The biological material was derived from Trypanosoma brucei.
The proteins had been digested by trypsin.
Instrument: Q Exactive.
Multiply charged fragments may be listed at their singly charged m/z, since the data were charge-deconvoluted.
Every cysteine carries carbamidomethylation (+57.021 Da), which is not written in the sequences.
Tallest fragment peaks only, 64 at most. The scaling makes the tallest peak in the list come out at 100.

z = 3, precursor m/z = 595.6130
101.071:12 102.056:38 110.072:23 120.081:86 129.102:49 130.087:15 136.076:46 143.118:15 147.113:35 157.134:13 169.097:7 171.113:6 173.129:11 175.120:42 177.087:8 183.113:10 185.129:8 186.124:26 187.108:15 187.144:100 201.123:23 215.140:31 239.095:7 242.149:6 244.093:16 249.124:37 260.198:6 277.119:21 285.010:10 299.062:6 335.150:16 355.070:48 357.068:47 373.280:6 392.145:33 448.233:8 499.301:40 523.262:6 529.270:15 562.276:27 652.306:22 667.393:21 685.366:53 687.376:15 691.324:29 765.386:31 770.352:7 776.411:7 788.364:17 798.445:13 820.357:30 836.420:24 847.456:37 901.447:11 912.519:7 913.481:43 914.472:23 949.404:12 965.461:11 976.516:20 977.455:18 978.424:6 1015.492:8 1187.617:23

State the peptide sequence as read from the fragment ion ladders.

Precursor m/z = 595.6130, charge = 3+, neutral mass = 1783.817 Da.

Start at 19.018 (water plus a proton) and follow the y series from the C-terminus:
y1 175.120: +156.102 = R
y2 335.150: +160.030 = C(+57.02)
y3 448.233: +113.083 = L/I
y4 562.276: +114.043 = N
y5 691.324: +129.048 = E
y6 820.357: +129.033 = E
y7 949.404: +129.047 = E
Going from the last y ion to the whole peptide (MH+): 835.42 = a stretch that the mass alone does not identify

b fragments, read from the N-terminus, starting with one proton (1.007):
b? 523.262: +522.255 = a stretch that the mass alone does not identify
b? 652.306: +129.044 = E
b? 765.386: +113.080 = L/I
b? 836.420: +71.034 = A
b? 965.461: +129.041 = E

These singly charged ions give only part of the sequence: <522.255>ELAEEENLCR. L = Leu or Ile.

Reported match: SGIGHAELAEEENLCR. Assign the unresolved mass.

522.255: SGIGHA, 522.255 by calculation
Calculated mass 1783.816 Da; observed 1783.817 Da.

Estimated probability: 0.98
Marked peaks: immonium E (102.056); immonium H (110.072); y(1) (175.120); y(2) (335.150); y(3) (448.233); b(6) (523.262); y(4) (562.276); b(7) (652.306); y(5) (691.324); b(8) (765.386); y(6) (820.357); b(9) (836.420); y(7) (949.404); b(10) (965.461)